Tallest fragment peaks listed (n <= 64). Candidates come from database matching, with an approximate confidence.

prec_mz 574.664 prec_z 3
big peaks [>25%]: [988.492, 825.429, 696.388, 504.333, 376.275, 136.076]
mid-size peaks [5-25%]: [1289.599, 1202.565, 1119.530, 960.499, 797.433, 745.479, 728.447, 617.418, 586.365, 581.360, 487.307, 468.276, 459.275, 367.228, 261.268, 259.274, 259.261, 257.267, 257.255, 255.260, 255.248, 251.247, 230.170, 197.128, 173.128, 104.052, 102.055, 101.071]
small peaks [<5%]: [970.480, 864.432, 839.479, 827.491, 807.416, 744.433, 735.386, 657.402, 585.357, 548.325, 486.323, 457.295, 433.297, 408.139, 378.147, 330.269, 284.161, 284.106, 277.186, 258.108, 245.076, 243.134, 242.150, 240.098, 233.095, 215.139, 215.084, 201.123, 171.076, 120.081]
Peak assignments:
  376.275 y1 +K[TMT6plex]
  433.297 y2 +G
  548.325 y3 +D
  457.295 b2 +[TMT6plex]-NI
  585.357 b3 +Q
  827.491 b5 +LE
  101.071 imm(Q)
  102.055 imm(E)
  120.081 imm(F)
  230.170 cleaved tag
Leading candidate: [TMT6plex]-NIQLEISFDGK[TMT6plex]
Certainty: 0.70
Also possible: [TMT6plex]-LQNVEEYLQK[TMT6plex] [0.05]
Neutral mass: 1720.970 Da
Probable second peptide in the scan: [TMT6plex]-HTIDEYMTSLEQLQK[TMT6plex] (4+), giving b2 468.276, y2 504.333, b3 581.360, y3 617.418, b4 696.388, y4 745.479, b5 825.429, b6 988.492, b7 1119.530

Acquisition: Organism(s): Mytilus galloprovincialis. Proteins were proteolysed with trypsin. Spectra from LTQ Orbitrap Elite.